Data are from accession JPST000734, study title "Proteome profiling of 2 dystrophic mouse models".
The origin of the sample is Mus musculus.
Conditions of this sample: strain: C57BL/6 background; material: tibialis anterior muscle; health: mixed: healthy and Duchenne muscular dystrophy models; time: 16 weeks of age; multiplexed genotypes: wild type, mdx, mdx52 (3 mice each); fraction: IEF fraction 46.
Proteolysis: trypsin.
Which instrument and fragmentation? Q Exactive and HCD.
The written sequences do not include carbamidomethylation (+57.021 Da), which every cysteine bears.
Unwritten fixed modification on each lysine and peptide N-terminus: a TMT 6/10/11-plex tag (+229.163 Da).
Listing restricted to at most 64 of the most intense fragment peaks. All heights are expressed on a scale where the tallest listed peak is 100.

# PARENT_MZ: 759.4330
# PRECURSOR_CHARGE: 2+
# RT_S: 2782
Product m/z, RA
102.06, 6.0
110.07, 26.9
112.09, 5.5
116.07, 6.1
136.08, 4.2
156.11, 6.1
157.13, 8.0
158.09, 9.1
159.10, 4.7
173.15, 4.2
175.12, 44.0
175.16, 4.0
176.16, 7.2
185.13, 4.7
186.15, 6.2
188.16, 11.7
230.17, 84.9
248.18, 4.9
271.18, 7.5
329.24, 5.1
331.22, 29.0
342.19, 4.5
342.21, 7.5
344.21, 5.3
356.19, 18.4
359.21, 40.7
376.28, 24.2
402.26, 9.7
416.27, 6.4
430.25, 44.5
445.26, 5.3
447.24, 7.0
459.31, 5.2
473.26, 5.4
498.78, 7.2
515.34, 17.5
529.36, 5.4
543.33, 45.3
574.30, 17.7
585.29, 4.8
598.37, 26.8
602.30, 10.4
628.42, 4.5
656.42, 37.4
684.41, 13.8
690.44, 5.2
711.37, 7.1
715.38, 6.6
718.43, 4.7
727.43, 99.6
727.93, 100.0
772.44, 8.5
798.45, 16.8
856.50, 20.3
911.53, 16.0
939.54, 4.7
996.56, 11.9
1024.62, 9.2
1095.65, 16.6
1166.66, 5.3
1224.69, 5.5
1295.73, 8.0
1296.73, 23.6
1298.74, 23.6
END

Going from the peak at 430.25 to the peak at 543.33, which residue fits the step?
Between the peaks lies a gap of 113.08, matching leucine or isoleucine (L/I), for which the residue mass is 113.08.

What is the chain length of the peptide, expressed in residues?
Peptide length = 12 residues.

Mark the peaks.
727.93 (prec-CH4SO^2+ iso1); 727.43 (prec-CH4SO^2+); 230.17 (whole tag); 543.33 (b3); 430.25 (b2); 175.12 (y1); 359.21 (b1); 656.42 (b4); 331.22 (a1); 598.37 (y6-CH4SO); 856.50 (b6); 515.34 (y5); 798.45 (y8-CH4SO); 1095.65 (y11-CH4SO); 911.53 (y9-CH4SO); 996.56 (b8-CH4SO); 402.26 (a2); 1024.62 (y10-CH4SO); 158.09 (y1-NH3); 342.21 (y3-NH3); 271.18 (y2-NH3); 102.06 (Imm-E); 112.09 (Imm-R-NH3); 1166.66 (b10-CH4SO); 939.54 (b7-CH4SO); 628.42 (a4)

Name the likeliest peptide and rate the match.
EALLAEM(ox)GVAIR
Probability: 99%
Could also be: none in contention

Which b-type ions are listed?
b1, b2, b3, b4 and b6.

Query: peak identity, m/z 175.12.
The peak at m/z 175.12 comes from y1, that is, the last residue (R), charge 1+.

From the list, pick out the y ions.
y1 and y5.